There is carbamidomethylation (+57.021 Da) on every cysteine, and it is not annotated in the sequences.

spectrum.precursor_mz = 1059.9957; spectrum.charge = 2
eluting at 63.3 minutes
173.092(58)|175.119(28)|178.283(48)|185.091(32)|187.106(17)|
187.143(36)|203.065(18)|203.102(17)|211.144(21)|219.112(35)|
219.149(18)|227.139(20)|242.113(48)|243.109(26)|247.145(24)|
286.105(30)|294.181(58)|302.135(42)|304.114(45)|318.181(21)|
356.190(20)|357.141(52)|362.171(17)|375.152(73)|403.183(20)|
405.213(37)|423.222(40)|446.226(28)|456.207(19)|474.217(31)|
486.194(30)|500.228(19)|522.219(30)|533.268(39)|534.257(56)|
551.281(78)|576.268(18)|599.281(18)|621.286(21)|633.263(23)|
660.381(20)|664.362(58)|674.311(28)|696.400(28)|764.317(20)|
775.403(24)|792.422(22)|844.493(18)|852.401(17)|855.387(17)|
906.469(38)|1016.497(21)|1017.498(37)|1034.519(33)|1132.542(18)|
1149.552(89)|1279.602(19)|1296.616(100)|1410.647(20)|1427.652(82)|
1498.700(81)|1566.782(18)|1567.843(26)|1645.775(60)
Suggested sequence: ATSN(+0.98)VFAMFDQNQIQEFK
Reliability: 99%
Modified residues: deamidation on N4 | Theoretical neutral mass: 2117.9728 Da | Precursor mass error: +1.9 ppm | Bonds covered: 14 of 17
Ions assigned:
173.092(58) b2|175.119(28) none|178.283(48) none|185.091(32) none|187.106(17) none|
187.143(36) none|203.065(18) internal SN(+0.98)|203.102(17) none|211.144(21) none|219.112(35) internal FA|
219.149(18) internal VF-CO|227.139(20) none|242.113(48) b3-H2O|243.109(26) internal QN|247.145(24) internal VF|
286.105(30) internal TSN(+0.98)-H2O|294.181(58) y2|302.135(42) internal SN(+0.98)V|304.114(45) internal TSN(+0.98)|318.181(21) internal VFA|
356.190(20) internal NQI|357.141(52) b4-H2O|362.171(17) internal N(+0.98)VF|375.152(73) b4|403.183(20) internal TSN(+0.98)V|
405.213(37) y3-H2O|423.222(40) y3|446.226(28) a5|456.207(19) b5-H2O|474.217(31) b5|
486.194(30) internal DQNQ|500.228(19) none|522.219(30) none|533.268(39) y4-H2O|534.257(56) y4-NH3|
551.281(78) y4|576.268(18) none|599.281(18) none|621.286(21) b6|633.263(23) none|
660.381(20) none|664.362(58) y5|674.311(28) b7-H2O|696.400(28) none|764.317(20) none|
775.403(24) y6-NH3|792.422(22) y6|844.493(18) none|852.401(17) none|855.387(17) none|
906.469(38) y7|1016.497(21) y8-H2O|1017.498(37) y8-NH3|1034.519(33) y8|1132.542(18) y9-NH3|
1149.552(89) y9|1279.602(19) y10-NH3|1296.616(100) y10|1410.647(20) y11-NH3|1427.652(82) y11|
1498.700(81) y12|1566.782(18) none|1567.843(26) none|1645.775(60) y13

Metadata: Experimental condition: organism: Meandrina meandrites; material: coral nubbin (tissue with skeleton). Cleaved with trypsin. Acquisition instrument: Orbitrap Fusion Lumos.